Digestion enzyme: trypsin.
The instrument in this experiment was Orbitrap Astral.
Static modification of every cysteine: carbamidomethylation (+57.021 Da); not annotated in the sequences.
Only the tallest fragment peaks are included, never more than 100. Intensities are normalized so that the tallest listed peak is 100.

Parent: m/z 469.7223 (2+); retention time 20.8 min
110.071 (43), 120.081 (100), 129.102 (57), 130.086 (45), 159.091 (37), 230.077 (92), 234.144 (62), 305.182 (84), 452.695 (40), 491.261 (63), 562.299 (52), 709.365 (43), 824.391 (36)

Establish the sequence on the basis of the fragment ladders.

Precursor neutral mass is 937.430 Da (m/z 469.7223, charge state 2+).

y ions in order from the C-terminus, measured from water plus a proton (19.018):
y2 234.144: +215.126 = a gap, perhaps K + S
y3 305.182: +71.038 = A
y4 491.261: +186.079 = W
y5 562.299: +71.038 = A
y6 709.365: +147.066 = F
y7 824.391: +115.026 = D
Delta (MH+ - last y): 114.05 = N

So far the sequence reads NDFAWA[215.126 Da], with masses in place of the unread parts.

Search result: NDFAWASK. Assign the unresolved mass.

215.126: SK, 215.127 by calculation
Its calculated mass is 937.429 Da, and the precursor gives 937.430.

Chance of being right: 0.99
Ion assignments: 120.081: F immonium, 129.102: y1-H2O+, 130.086: y1-NH3+, 159.091: W immonium, 230.077: b2+, 234.144: y2+, 305.182: y3+, 491.261: y4+, 562.299: y5+, 709.365: y6+, 824.391: y7+